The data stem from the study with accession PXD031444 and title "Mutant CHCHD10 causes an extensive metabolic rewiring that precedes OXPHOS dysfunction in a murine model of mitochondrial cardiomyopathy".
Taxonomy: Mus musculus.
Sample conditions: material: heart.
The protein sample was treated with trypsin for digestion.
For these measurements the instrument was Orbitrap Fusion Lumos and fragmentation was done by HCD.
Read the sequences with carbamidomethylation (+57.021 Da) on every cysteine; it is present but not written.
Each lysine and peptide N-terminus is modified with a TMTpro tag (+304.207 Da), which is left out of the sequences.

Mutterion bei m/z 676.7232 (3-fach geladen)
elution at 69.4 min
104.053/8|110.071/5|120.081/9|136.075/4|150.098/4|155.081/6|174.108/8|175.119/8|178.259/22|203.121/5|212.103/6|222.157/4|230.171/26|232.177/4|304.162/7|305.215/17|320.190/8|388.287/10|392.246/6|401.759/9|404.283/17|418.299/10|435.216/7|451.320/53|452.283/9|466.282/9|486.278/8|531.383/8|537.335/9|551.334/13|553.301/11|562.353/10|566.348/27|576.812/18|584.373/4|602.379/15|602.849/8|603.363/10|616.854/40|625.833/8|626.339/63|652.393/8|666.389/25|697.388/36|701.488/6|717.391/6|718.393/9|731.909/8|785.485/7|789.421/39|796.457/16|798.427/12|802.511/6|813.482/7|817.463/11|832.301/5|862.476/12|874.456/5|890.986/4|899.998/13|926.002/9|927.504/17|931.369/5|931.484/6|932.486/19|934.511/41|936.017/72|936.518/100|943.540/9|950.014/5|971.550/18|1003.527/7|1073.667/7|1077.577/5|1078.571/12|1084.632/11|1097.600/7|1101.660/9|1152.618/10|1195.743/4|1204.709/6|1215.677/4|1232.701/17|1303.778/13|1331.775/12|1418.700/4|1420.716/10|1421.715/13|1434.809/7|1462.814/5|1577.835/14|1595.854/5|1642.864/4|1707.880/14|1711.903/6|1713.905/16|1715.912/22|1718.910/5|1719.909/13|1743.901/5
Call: LIRDEGLMVMDK
Match probability: 0.99
Runners-up: none close
PTMs: only the fixed ones
Calculated mass: 2027.1404 Da
Error: +3.6 ppm
Intensity explained: 36%
Protein match: Aspartyl/asparaginyl beta-hydroxylase (Asph, Q8BSY0)
Residues: 579-590
Species: Mus musculus
Precursor neutral mass: 2027.148 Da
Annotation: 104.053 [imm(M)] | 305.215 [intact tag] | 401.759 [b4^2] | 418.299 [b1] | 451.320 [y1] | 466.282 [b5^2] | 486.278 [b6-NH3^2] | 531.383 [b2] | 551.334 [b7^2] | 566.348 [y2] | 616.854 [b8^2] | 666.389 [b9^2] | 697.388 [y3] | 731.909 [b10^2] | 785.485 [b4-NH3] | 789.421 [b11^2] | 796.457 [y4] | 802.511 [b4] | 927.504 [y5] | 971.550 [b6-NH3] | 1073.667 [a7] | 1084.632 [b7-NH3] | 1097.600 [y7] | 1101.660 [b7] | 1204.709 [a8] | 1215.677 [b8-NH3] | 1232.701 [b8] | 1303.778 [a9] | 1331.775 [b9] | 1434.809 [a10] | 1462.814 [b10] | 1577.835 [b11]